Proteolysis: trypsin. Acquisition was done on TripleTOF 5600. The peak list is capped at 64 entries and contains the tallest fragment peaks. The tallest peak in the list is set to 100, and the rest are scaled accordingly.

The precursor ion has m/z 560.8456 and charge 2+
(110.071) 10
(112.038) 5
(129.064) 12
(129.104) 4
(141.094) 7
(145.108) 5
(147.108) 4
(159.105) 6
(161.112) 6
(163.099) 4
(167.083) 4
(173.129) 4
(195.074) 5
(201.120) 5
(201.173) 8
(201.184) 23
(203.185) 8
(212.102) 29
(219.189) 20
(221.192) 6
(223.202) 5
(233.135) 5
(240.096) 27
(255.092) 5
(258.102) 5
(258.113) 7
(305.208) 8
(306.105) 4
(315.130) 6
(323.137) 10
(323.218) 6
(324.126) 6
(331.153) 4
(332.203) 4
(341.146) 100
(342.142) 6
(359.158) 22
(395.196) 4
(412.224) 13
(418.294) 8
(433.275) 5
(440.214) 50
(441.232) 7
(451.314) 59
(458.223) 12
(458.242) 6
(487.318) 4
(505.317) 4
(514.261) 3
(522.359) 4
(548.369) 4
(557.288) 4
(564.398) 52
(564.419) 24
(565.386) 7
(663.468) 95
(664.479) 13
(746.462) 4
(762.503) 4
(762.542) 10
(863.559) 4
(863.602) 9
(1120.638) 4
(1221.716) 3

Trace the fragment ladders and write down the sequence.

Since the precursor at m/z 560.8456 has charge 2+, its neutral mass is 1119.677 Da.

With water plus a proton (19.018) as the starting point, the y ladder from the C-terminus reads:
y1 451.314: +432.296 = K(+304.21)
y2 564.398: +113.084 = L/I
y3 663.468: +99.070 = V
y4 762.542: +99.074 = V
y5 863.602: +101.060 = T
Delta (MH+ - last y): 257.08 = a gap that fits C(+57.02) + P, or E + Q (order open)

From the N-terminus, the b series, with one proton (1.007) as its origin:
b2 258.113: +257.106 = a gap that fits A + W, or E + Q (order open)
b3 359.158: +101.045 = T
b4 458.223: +99.065 = V
b5 557.288: +99.065 = V
What remains between the final b ion and the whole peptide (MH+, less water)? 545.39 = a gap that fits K(+304.21) + L/I (order open)

Together the steps give <257.106>TVVLK[iTRAQ8plex], with each open stretch written as its mass. Any L could be I.

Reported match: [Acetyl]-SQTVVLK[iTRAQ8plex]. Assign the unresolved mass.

257.106 Da is [Acetyl]-SQ, whose residues add up to 257.101.
The whole peptide comes to 1119.681 Da, against 1119.677 measured.

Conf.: near certain
Annotation: y(1) (451.314) | y(2) (564.398) | y(3) (663.468) | y(4) (762.542) | y(5) (863.602) | b(2) (258.113) | b(3) (359.158) | b(4) (458.223) | b(5) (557.288) | y(6)-H2O++ (487.318) | b(2)-H2O (240.096) | b(3)-H2O (341.146) | b(4)-H2O (440.214) | internal-TV-CO (173.129) | internal-TV (201.120)